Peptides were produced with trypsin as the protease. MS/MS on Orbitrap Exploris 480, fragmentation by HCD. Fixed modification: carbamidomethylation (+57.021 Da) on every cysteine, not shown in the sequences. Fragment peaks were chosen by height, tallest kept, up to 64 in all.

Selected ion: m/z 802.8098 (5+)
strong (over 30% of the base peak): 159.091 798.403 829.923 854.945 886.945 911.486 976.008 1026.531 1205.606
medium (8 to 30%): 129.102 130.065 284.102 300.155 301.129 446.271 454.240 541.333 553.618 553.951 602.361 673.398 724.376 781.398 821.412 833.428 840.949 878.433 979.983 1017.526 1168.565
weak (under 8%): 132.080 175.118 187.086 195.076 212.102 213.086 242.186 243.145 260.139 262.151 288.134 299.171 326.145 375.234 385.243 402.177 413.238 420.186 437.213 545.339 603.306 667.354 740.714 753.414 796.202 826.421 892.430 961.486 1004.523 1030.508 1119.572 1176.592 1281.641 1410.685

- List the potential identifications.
  LN[Deamidated]ALKPDNRIESEGGLIETWNPNNKPFQCAGVALSR (0.95)

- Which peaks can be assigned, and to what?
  {"W immonium": 159.091, "y1": 175.118, "int NP": 212.102, "int PD": 213.086, "int LK": 242.186, "int NK": 243.145, "int TW-CO": 260.139, "y2": 262.151, "int TW": 288.134, "int AGVA": 299.171, "b3": 300.155, "int WN": 301.129, "int NPN": 326.145, "y3": 375.234, "a4": 385.243, "int TWN": 402.177, "b4": 413.238, "y4": 446.271, "int PNNK": 454.240, "b5": 541.333, "y5": 545.339, "y15³⁺": 553.618, "y15³⁺ M+1": 553.951, "y6": 602.361, "y11²⁺": 603.306, "y12²⁺": 667.354, "y7": 673.398, "y13²⁺": 724.376, "b7": 753.414, "y14²⁺": 781.398, "b15²⁺": 798.403, "y15-NH3²⁺": 821.412, "y15²⁺": 829.923, "y8": 833.428, "b16²⁺": 854.945, "y16-NH3²⁺": 878.433, "y16²⁺": 886.945, "b17²⁺": 911.486, "y9": 961.486, "b18²⁺": 976.008, "y17²⁺": 979.983, "b19-H2O²⁺": 1017.526, "b19²⁺": 1026.531, "y18²⁺": 1030.508, "b20²⁺": 1119.572, "b21²⁺": 1176.592, "y11": 1205.606}

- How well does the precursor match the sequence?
  Theoretical m/z = 802.8096, thus error = +0.3 ppm.

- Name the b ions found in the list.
  b3, b4, b5, b7, b15, b16, b17, b18, b19, b20 and b21.